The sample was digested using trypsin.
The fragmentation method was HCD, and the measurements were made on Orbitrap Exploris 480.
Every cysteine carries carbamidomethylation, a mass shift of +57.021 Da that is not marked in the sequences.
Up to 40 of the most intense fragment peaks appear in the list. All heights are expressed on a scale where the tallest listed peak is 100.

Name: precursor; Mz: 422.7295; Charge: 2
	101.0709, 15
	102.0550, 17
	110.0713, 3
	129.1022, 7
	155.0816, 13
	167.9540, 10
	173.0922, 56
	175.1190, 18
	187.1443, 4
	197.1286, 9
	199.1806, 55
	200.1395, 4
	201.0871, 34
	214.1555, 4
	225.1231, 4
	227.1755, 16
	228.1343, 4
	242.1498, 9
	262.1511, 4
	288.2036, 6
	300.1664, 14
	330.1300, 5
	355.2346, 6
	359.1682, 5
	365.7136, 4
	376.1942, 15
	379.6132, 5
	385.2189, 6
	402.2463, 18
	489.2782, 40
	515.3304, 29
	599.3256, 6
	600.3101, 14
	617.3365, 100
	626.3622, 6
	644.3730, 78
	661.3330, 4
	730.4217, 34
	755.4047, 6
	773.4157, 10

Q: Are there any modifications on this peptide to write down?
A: None to report.

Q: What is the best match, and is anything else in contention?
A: AEELNLR
Reliability: confident
Next best: none

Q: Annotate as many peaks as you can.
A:
102.0550  imm E
173.0922  a2
175.1190  y1
201.0871  b2
288.2036  y2
330.1300  b3
385.2189  y3-17
402.2463  y3
515.3304  y4
626.3622  y5-18
644.3730  y5
755.4047  y6-18
773.4157  y6

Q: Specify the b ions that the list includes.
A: b2 and b3.

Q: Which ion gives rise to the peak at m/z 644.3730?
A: m/z 644.3730 is identified as y5, representing the last 5 residues (ELNLR), charge 1+.

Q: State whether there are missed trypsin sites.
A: No.

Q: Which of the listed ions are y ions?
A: y1, y2, y3, y4, y5 and y6.